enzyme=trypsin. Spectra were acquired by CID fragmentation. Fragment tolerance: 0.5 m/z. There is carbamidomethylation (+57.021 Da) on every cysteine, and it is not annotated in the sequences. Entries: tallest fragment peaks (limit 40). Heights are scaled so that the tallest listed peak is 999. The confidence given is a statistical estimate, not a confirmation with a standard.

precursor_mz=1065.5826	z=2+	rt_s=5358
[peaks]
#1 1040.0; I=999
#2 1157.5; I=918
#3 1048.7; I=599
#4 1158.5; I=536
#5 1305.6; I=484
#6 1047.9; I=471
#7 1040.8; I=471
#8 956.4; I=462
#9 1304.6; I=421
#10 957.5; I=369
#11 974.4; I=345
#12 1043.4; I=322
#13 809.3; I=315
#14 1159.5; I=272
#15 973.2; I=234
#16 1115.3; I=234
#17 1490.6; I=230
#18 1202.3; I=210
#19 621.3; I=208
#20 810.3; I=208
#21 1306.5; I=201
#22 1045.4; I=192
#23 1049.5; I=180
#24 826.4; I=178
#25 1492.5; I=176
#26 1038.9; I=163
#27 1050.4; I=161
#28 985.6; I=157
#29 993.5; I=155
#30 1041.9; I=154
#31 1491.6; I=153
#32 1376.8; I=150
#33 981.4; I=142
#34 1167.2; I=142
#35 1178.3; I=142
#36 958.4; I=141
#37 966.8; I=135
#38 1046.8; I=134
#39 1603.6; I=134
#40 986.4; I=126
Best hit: LANVELWFPVNLISGGTTAK (90%)
Modified residues: none; Calculated monoisotopic mass: 2129.1521 Da; Mass error: -0.7 ppm; Cleavages seen: 4 of 19; Neutral mass: 2129.151 Da
Annotation:
m/z 1157.5: y12
m/z 1158.5: y12 M+1
m/z 956.4: b8-NH3
m/z 1304.6: y13
m/z 809.3: b7-NH3
m/z 1490.6: y14
m/z 621.3: y7
m/z 810.3: b7-NH3 M+1
m/z 826.4: b7
m/z 1491.6: y14 M+1